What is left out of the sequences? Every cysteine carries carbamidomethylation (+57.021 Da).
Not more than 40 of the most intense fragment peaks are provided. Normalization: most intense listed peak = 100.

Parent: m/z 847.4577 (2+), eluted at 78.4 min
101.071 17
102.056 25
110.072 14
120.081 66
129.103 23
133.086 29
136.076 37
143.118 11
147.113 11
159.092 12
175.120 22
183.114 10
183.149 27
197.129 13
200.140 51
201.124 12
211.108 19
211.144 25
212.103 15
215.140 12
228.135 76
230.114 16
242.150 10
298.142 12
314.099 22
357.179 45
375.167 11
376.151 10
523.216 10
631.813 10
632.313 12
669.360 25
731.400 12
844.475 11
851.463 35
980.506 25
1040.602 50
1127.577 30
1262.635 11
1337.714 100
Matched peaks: 175.120 = y1+ +R, 851.463 = y7+, 980.506 = y8+ +E, 1127.577 = y9+ +F, 1337.714 = y11+ +PL, 669.360 = y11++, 228.135 = b2+ +NL, 357.179 = b3+ +E, 211.108 = b2-NH3+, 200.140 = a2+, 183.149 = int(PL-CO), 197.129 = int(TL-H2O), 211.144 = int(PL), 215.140 = int(TL), 102.056 = imm. E, 120.081 = imm. F, 136.076 = imm. Y
Suggested sequence: NLEPLFEGYIETLR
ID confidence: favoured

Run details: This sample is of Homo sapiens origin. The study asks how oncogenic NRAS Q61 mutants are stabilised in melanoma and identifies CK1δ and the deubiquitinase USP46 as regulators. Tandem affinity purification coupled to mass spectrometry was used to find interactors of FLAG-S-tagged NRAS Q61R and USP46, compared with an empty vector control, in melanoma cells. Experimental condition: strain: SK-MEL-103; material: cells; treatment: bait: FLAG-S-NRAS Q61R; extract: tandem affinity purification (anti-FLAG then S-protein). The protein sample was treated with trypsin for digestion. Tandem mass spectra were obtained on Q Exactive by means of HCD fragmentation.